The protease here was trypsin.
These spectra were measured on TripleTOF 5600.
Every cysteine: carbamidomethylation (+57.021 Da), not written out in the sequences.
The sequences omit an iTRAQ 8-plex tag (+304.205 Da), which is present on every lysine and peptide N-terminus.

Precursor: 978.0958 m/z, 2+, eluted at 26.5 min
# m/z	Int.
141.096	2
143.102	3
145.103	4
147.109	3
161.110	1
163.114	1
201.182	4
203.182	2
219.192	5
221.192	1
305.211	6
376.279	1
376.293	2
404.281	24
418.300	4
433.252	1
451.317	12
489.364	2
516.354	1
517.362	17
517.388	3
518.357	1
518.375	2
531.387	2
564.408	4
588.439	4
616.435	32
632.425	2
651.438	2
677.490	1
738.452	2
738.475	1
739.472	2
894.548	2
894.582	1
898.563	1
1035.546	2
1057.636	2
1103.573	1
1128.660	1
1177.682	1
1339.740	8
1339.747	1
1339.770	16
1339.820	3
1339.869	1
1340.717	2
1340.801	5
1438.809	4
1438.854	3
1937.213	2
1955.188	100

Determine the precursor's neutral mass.
The value is 1954.177 Da, the product of (m/z − 1.00728) and 2.

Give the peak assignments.
451.317: y1; 564.408: y2; 651.438: y3; 738.475: y4; 894.548: y6; 1057.636: y7; 1128.660: y8; 1339.747: y10; 1438.809: y11; 404.281: b1; 517.362: b2; 616.435: b3; 898.563: b6; 376.279: a1; 489.364: a2; 588.439: a3; 1955.188: precursor; 305.211: cleaved tag

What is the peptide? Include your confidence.
VIVPNAYGVSSLK
Probability correct: 99%
Other candidates: none in contention

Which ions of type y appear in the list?
y1, y2, y3, y4, y6, y7, y8, y10 and y11.

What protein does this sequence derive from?
glutamine--tRNA ligase (Ahy_B09g099860, A0A444XUY1), residues 738 to 750; the same sequence is also encoded elsewhere (other genes: 2).

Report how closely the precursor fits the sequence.
m/z calculated: 978.0929. Resulting error: +3.0 ppm.